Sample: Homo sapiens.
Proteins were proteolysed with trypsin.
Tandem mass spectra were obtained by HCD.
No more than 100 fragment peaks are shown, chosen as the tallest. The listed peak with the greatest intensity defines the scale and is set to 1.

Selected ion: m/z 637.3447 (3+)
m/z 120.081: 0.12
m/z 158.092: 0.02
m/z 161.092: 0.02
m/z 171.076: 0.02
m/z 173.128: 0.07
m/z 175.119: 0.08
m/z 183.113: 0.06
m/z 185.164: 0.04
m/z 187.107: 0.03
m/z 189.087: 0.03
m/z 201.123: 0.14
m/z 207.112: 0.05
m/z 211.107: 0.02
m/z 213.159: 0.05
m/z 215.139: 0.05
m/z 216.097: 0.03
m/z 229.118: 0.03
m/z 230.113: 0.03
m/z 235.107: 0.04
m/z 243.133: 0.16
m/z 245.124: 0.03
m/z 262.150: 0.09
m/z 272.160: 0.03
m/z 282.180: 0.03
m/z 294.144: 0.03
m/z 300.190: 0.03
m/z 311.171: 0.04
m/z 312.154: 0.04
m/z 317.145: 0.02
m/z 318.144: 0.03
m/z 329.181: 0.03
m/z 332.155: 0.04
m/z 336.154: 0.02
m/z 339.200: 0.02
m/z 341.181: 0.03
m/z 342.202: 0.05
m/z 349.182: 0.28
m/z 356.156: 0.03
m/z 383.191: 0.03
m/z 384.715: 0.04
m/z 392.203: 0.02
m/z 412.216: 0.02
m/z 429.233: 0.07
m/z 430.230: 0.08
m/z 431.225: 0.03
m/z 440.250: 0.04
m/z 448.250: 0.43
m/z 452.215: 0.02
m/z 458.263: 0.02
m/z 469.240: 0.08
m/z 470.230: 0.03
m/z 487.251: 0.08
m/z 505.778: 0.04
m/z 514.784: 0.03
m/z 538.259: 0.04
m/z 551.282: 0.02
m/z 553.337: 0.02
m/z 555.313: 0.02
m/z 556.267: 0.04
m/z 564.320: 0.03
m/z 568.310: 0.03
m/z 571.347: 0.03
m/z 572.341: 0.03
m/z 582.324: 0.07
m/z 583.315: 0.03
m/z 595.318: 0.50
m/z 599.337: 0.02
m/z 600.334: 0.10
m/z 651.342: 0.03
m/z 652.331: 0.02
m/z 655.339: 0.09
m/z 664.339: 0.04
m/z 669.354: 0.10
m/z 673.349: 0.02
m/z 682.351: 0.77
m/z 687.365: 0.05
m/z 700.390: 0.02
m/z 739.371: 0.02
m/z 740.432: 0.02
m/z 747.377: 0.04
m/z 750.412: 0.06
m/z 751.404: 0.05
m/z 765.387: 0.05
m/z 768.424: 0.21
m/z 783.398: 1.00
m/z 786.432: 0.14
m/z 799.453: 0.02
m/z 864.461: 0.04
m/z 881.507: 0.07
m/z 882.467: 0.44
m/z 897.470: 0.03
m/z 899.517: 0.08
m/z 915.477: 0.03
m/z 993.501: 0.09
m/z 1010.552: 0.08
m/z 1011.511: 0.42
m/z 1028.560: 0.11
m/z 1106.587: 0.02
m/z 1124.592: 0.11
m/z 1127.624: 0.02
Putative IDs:
1. LSQTGLSVIEVTSFVSSR (0.99)
Chemical formula: C83H140N22O29
Calculated monoisotopic mass: 1909.0157 Da
Precursor error: -1.8 ppm
Matched intensity: 87%
Backbone bonds with an ion: 16 of 17
Species: Homo sapiens
Annotation:
120.081  immonium F
158.092  y1-NH3
161.092  internal TS-CO
171.076  internal TS-H2O
173.128  a2
175.119  y1
183.113  b2-H2O
185.164  internal VI-CO
187.107  internal SV
189.087  internal TS
201.123  b2
207.112  internal SF-CO
211.107  internal EV-H2O
213.159  internal VI
215.139  internal IE-CO
216.097  internal SQ
229.118  internal EV
230.113  internal QT
235.107  internal SF
243.133  internal IE
245.124  y2-NH3
262.150  y2
272.160  internal TGL
282.180  internal LSV-H2O
300.190  internal LSV
311.171  b3-H2O
312.154  b3-NH3
317.145  internal SQT
318.144  internal TSF-H2O
329.181  b3
332.155  y3-NH3
336.154  internal TSF
342.202  internal VIE
349.182  y3
392.203  y7^2
412.216  b4-H2O
429.233  internal SVIE
430.230  b4
431.225  y4-NH3
448.250  y4
469.240  b5-H2O
487.251  b5
572.341  a6
582.324  b6-H2O
595.318  y5
600.334  b6
664.339  y6-H2O
669.354  b7-H2O
682.351  y6
687.365  b7
765.387  y7-H2O
768.424  b8-H2O
783.398  y7
786.432  b8
864.461  y8-H2O
881.507  b9-H2O
882.467  y8
899.517  b9
993.501  y9-H2O
1010.552  b10-H2O
1011.511  y9
1028.560  b10
1106.587  y10-H2O
1124.592  y10
1127.624  b11